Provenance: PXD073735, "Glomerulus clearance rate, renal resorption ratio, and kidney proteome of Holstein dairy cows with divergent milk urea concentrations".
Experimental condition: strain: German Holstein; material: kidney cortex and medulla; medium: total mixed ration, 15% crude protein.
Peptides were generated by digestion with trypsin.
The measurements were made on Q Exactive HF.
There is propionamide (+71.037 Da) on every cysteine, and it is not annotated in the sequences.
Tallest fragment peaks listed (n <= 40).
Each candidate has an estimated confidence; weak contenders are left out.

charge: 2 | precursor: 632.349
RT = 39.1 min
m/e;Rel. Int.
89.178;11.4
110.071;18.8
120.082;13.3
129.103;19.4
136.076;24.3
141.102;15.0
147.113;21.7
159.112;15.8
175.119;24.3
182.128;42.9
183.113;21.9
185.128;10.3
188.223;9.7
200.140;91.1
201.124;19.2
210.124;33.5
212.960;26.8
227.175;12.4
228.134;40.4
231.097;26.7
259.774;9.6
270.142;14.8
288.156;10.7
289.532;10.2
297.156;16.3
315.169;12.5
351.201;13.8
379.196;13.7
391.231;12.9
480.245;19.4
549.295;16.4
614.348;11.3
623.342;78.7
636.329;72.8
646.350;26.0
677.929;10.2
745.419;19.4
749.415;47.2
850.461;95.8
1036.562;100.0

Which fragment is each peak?
175.119 → y1 +R
549.295 → y5
636.329 → y6 +S
749.415 → y7 +L
850.461 → y8 +T
1036.562 → y10 +SV
228.134 → b2 +QV
315.169 → b3 +S
210.124 → b2-H2O
297.156 → b3-H2O
200.140 → a2
623.342 → precursor-H2O²⁺
183.113 → internal-VT-H2O
201.124 → internal-VT
270.142 → internal-SVT-H2O
288.156 → internal-SVT

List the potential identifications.
  QVSVTLSSSSIR	99%

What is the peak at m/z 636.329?
m/z 636.329, ion y6, the last 6 residues (SSSSIR), charge 1+.

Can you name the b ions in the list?
b2 and b3.

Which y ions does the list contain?
y1, y5, y6, y7, y8 and y10.